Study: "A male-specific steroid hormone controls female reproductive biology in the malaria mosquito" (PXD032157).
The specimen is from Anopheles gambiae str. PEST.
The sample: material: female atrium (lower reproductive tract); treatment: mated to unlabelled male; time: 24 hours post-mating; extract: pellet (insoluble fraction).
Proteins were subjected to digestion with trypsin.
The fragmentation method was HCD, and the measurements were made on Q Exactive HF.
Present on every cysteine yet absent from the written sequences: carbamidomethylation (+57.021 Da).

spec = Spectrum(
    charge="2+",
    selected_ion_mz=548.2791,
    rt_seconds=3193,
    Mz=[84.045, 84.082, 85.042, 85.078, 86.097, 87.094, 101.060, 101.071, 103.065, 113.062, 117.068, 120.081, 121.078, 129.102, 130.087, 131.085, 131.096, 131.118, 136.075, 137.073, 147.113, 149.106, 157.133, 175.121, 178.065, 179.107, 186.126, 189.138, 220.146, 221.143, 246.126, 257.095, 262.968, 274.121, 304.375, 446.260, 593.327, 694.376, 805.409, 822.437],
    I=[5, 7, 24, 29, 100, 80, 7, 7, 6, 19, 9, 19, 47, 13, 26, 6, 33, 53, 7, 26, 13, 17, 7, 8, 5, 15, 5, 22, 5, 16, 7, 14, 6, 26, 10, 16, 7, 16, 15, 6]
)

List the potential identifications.
LCQTFGLEK [confident]

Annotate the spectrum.
imm(E-H2O) 84.045; imm(K-NH3) 84.082; imm(L/I) 86.097; imm(Q) 101.071; imm(F) 120.081; y1-H2O 129.102; y1-NH3 130.087; y1 147.113; a2 246.126; b2 274.121; y4 446.260; y5 593.327; y6 694.376; y7-NH3 805.409; y7 822.437

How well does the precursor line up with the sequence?
We calculate m/z 548.2788, so the error is +0.6 ppm.

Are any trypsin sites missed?
Count: 0.